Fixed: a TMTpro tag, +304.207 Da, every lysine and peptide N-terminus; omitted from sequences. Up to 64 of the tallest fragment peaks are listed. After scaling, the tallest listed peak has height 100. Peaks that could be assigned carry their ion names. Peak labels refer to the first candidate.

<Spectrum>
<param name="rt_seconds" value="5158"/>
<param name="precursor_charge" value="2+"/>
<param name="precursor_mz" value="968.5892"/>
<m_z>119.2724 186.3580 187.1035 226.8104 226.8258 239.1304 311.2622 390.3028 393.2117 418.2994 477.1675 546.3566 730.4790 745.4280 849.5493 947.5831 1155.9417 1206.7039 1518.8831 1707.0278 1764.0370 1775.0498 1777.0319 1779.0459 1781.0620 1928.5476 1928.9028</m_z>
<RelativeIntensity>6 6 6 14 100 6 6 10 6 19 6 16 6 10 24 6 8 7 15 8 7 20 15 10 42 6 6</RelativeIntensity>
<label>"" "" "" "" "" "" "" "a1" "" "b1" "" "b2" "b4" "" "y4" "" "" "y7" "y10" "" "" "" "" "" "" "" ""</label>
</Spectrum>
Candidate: IQAIIEDIKER (confidence 0.90)
Modifications: only the fixed ones | Precursor mass error: -0.6 ppm | Share of listed intensity explained: 25% | Bonds covered: 4 of 10 | Precursor neutral mass: 1935.164 Da

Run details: Peptides were generated by digestion with trypsin. The mass spectrometer used for acquisition was Orbitrap Fusion Lumos.